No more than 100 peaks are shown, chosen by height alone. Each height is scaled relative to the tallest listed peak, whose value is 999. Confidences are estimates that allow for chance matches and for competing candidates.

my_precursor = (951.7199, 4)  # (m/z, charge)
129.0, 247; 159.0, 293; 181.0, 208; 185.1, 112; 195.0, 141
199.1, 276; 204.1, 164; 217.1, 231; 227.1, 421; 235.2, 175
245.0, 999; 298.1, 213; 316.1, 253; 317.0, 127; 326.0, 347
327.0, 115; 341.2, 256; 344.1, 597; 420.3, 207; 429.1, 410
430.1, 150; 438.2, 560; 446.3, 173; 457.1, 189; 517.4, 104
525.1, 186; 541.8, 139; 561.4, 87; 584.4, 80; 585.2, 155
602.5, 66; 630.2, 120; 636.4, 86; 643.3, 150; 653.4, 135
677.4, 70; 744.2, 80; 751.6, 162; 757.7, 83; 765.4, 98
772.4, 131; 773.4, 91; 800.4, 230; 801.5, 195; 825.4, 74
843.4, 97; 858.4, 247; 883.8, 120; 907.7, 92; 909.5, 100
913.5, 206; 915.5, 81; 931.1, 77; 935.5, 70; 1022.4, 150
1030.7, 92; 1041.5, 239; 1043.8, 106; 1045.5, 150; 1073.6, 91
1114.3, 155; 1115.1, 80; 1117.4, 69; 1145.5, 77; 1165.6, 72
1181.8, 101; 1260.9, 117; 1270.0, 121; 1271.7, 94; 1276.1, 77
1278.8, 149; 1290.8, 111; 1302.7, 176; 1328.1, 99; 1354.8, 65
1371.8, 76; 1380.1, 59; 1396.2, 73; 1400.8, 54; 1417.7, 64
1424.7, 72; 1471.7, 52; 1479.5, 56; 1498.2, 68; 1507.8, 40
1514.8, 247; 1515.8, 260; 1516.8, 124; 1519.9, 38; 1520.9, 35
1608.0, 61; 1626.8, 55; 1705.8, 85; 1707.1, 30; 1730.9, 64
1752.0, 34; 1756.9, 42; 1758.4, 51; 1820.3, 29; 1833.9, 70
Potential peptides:
#1 EDVIWELLNHAQEHFGKDKPDNFQLFQSPHGK (0.99)
Formula: C173H251N47O51; Calculated mass: 3802.8492 Da; Backbone bonds with an ion: 18 of 31; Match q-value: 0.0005; Protein match: Serotransferrin (TF, Q29443)
Annotation: 129.0 is y(1)-18, 159.0 is imm(W), 204.1 is y(2), 217.1 is a(2), 227.1 is b(2)-18, 245.0 is b(2), 316.1 is a(3), 326.0 is b(3)-18, 341.2 is y(3), 344.1 is b(3), 420.3 is y(4)-18, 429.1 is a(4), 438.2 is y(4), 457.1 is b(4), 525.1 is y(5), 636.4 is y(6)-17, 643.3 is b(5), 653.4 is y(6), 744.2 is a(6), 772.4 is b(6), 800.4 is y(7), 913.5 is y(8), 1041.5 is y(9), 1045.5 is y(18)^2, 1114.3 is y(19)^2, 1145.5 is b(19)^2, 1302.7 is y(11), 1417.7 is y(12), 1507.8 is y(26)-18^2, 1514.8 is y(13), 1515.8 is y(13) iso1, 1730.9 is y(29)^2, 1820.3 is b(31)-18^2, 1833.9 is a(15)

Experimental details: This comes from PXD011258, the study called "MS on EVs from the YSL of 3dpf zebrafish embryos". Species sampled: Danio rerio. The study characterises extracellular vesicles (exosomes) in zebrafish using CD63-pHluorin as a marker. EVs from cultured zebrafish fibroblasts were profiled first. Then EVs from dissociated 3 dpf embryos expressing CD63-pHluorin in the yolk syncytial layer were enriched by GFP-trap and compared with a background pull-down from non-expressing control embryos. The protease here was trypsin. MS instrument: LTQ Orbitrap | fragmentation: HCD. Fragment m/z values are accurate only to about 0.5.